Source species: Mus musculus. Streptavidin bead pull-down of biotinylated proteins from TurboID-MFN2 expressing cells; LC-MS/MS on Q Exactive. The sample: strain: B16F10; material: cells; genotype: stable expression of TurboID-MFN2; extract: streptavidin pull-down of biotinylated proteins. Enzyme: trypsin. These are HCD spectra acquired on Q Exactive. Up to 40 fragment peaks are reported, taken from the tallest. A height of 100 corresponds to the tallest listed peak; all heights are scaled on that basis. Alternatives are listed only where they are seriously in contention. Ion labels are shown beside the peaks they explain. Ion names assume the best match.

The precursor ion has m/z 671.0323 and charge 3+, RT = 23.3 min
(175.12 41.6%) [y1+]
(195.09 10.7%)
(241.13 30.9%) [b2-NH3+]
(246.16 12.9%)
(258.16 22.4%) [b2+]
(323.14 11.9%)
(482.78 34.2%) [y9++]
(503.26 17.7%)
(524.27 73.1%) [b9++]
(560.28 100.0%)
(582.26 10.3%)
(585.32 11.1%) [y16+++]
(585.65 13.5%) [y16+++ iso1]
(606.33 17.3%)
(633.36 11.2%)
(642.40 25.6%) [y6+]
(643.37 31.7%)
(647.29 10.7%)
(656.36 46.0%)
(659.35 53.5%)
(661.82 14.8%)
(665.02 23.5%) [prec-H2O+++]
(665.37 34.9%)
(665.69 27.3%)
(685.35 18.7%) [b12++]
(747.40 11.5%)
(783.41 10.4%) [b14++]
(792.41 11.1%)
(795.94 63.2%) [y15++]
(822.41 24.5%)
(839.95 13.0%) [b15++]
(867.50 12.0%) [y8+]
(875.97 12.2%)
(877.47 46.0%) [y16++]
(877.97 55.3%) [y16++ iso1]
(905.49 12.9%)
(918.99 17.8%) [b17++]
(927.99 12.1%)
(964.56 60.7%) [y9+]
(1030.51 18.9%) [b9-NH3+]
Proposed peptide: TRYPTQSGRPPQPVLASR (secure)
Mods: none
Monoisotopic mass: 2010.0759 Da
Matched intensity: 54%
Protein match: ATP-dependent RNA helicase DDX24 (Ddx24, Q9ESV0)
Protein's organism: Mus musculus
Observed mass: 2010.075 Da
Stretches of unproven order: T1-R2, P4-R9, P11-Q12, P13-V14, A16-S17